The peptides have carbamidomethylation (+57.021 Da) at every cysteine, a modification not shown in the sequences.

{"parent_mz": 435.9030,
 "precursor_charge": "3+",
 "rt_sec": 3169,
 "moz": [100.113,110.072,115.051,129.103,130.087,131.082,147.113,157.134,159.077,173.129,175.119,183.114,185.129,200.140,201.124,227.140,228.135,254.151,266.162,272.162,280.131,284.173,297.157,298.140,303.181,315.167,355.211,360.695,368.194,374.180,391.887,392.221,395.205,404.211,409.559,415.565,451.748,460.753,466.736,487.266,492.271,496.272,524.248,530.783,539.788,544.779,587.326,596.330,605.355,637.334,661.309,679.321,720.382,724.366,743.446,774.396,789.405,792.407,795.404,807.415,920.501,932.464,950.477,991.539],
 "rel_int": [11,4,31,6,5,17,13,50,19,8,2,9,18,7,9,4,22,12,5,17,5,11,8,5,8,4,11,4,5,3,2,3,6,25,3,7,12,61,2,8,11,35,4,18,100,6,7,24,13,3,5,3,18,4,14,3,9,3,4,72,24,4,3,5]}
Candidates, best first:
#1 [+43.0058]-ALSALSDLHAHK [99%]
PTMs: carbamylation on the N-terminus
Chemical formula: C56H92N18O18
Precursor mass error: +2.7 ppm
Explained intensity: 88%
Cleavages seen: 11 of 11
Organism: Homo sapiens
Labelled peaks: 110.072 is imm(H), 115.051 is b1, 129.103 is y1-18, 130.087 is y1-17, 131.082 is internal-SA-28, 147.113 is y1, 157.134 is internal-AL-28, 159.077 is internal-SA, 173.129 is internal-LS-28, 183.114 is internal-LS-18, 185.129 is internal-AL, 200.140 is a2, 201.124 is internal-LS, 228.135 is b2, 254.151 is internal-LSA-18, 266.162 is y2-18, 272.162 is internal-LSA, 284.173 is y2, 297.157 is b3-18, 303.181 is y5^2+, 315.167 is b3, 355.211 is y3, 360.695 is y6^2+, 368.194 is b4-18, 395.205 is y7-18^2+, 404.211 is y7^2+, 451.748 is y8-18^2+, 460.753 is y8^2+, 487.266 is y9-18^2+, 492.271 is y4, 496.272 is y9^2+, 530.783 is y10-18^2+, 539.788 is y10^2+, 587.326 is y11-18^2+, 596.330 is y11^2+, 605.355 is y5, 720.382 is y6, 789.405 is y7-18, 807.415 is y7, 920.501 is y8, 991.539 is y9

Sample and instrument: Source species: Homo sapiens. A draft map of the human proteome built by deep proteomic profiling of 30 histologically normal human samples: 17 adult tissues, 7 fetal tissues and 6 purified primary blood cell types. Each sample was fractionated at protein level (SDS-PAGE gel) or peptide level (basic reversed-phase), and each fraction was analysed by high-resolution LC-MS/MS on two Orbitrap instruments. Sample details: clinical group: histologically normal; time: adult; material: heart; extract: basic reversed-phase peptide fractionation; method: basic reversed-phase fractionation, LTQ Orbitrap Velos; fraction: 22. Fragmentation | HCD.